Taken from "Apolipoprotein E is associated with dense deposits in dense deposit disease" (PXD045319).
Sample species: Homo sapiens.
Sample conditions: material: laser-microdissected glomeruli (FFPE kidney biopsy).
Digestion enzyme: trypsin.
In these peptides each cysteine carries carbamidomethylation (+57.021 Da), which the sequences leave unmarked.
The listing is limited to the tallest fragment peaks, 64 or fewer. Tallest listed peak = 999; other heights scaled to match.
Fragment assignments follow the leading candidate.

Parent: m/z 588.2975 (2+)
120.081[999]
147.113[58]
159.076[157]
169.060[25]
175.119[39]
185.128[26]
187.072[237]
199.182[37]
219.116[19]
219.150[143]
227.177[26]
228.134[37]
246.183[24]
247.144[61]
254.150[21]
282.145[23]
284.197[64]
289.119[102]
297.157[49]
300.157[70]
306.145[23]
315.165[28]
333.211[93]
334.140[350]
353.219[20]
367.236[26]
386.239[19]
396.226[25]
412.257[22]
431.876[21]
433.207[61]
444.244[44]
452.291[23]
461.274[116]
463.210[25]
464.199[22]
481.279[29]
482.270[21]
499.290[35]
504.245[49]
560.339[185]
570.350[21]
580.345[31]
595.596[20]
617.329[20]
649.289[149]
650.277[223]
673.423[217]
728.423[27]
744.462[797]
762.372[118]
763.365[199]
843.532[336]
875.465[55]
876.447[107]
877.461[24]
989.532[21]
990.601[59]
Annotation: 175.119 = y1 +R, 464.199 = y3 +CQ(+0.98), 650.277 = y4 +W, 763.365 = y5 +L, 876.447 = y6 +L, 989.532 = y7 +L, 187.072 = b2 +EG, 300.157 = b3 +L, 169.060 = b2-H2O, 282.145 = b3-H2O, 159.076 = a2
Rank 1: EGLLLWCQ(+0.98)R
Certainty: fairly high, 95%
Modifications: deamidation on Q8 | Explained intensity: 19% | Bonds covered: 6 of 8 | Precursor neutral mass: 1174.580 Da | Residues whose order the peaks leave open: E1-G2, C7-Q8